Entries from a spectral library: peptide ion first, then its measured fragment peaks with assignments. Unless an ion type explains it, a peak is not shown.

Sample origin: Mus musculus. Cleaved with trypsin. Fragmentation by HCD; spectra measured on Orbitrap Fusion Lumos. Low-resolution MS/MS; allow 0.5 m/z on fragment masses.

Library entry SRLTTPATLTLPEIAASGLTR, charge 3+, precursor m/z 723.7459
BEGIN PEAKS
175.15 / 0.21 y1
227.14 / 0.27 b2-NH3
340.28 / 0.11 b3-NH3
414.68 / 0.12 b8^2
446.42 / 0.12 y4
508.05 / 0.33 y10^2
513.04 / 0.32 b10-H2O^2
559.35 / 0.11 b5
604.40 / 0.17 y6
675.44 / 0.21 y7
727.39 / 0.21 b7
788.53 / 0.20 y8
789.54 / 0.13 y8 iso1
828.50 / 0.22 b8
829.52 / 0.15 b8 iso1
917.50 / 0.10 y9
1014.59 / 1.00 y10
1024.61 / 0.20 b10-H2O
1127.72 / 0.18 y11
1155.68 / 0.19 b11
1228.78 / 0.06 y12
END PEAKS
Certainty: confident, 99%